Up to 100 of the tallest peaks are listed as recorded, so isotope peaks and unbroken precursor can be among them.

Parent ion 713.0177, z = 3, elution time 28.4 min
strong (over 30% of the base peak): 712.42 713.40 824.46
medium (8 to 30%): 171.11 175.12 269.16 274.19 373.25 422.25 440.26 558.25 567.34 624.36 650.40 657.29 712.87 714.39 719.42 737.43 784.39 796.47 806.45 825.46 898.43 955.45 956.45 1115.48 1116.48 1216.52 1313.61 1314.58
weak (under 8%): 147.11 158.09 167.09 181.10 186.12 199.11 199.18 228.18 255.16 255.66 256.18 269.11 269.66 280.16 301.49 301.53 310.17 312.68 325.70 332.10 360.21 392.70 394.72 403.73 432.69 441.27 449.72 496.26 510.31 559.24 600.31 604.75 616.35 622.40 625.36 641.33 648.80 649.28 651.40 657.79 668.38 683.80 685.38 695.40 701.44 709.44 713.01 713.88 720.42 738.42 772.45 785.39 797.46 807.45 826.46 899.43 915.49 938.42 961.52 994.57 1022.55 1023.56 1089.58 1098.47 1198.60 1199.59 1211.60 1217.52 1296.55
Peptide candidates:
  RVPSPLSSPTC[Carbamidomethyl]GNC[Carbamidomethyl]GGHVVR (0.99)
Modified residues: carbamidomethylation on C11 and carbamidomethylation on C14 | Molecular formula: C87H145N31O28S2 | Calculated monoisotopic mass: 2136.0317 Da | Error: -0.2 ppm | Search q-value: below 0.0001 | Species: Streptomyces peucetius | Precursor neutral mass: 2136.031 Da | Order not shown by the fragments: R1-V2, P3-S4
Fragment annotation: {"158.09": "y1-NH3", "171.11": "int. PT-CO", "175.12": "y1", "181.10": "int. PT-H2O", "199.11": "int. PT", "228.18": "a2", "256.18": "b2", "269.16": "b5²⁺", "269.66": "b5²⁺ 13C", "274.19": "y2", "312.68": "y6²⁺", "325.70": "b6²⁺", "332.10": "int. C[Carbamidomethyl]GN", "360.21": "b7-H2O²⁺", "373.25": "y3", "392.70": "y7²⁺", "403.73": "b8-H2O²⁺", "422.25": "b4-H2O", "440.26": "b4", "441.27": "b4 13C", "449.72": "y8²⁺", "510.31": "y4", "558.25": "y10²⁺", "567.34": "y5", "622.40": "a6", "624.36": "y6", "625.36": "y6 13C", "650.40": "b6", "651.40": "b6 13C", "657.29": "y12²⁺", "657.79": "y12²⁺ 13C", "709.44": "a7", "713.01": "prec³⁺", "719.42": "b7-H2O", "737.43": "b7", "784.39": "y7", "785.39": "y7 13C", "796.47": "a8", "797.46": "a8 13C", "806.45": "b8-H2O", "807.45": "b8-NH3", "824.46": "b8", "825.46": "b8 13C", "826.46": "b8 13C2", "898.43": "y8", "899.43": "y8 13C", "938.42": "y9-NH3", "955.45": "y9", "956.45": "y9 13C", "994.57": "a10", "1022.55": "b10", "1023.56": "b10 13C", "1098.47": "y10-NH3", "1115.48": "y10", "1116.48": "y10 13C", "1216.52": "y11", "1217.52": "y11 13C", "1296.55": "y12-NH3", "1313.61": "y12"}

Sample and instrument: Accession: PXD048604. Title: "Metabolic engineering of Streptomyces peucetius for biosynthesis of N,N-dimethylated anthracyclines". organism=Streptomyces peucetius subsp. caesius. The proteins were cleaved with trypsin. The fragmentation method was HCD, and the measurements were made on Q Exactive HF.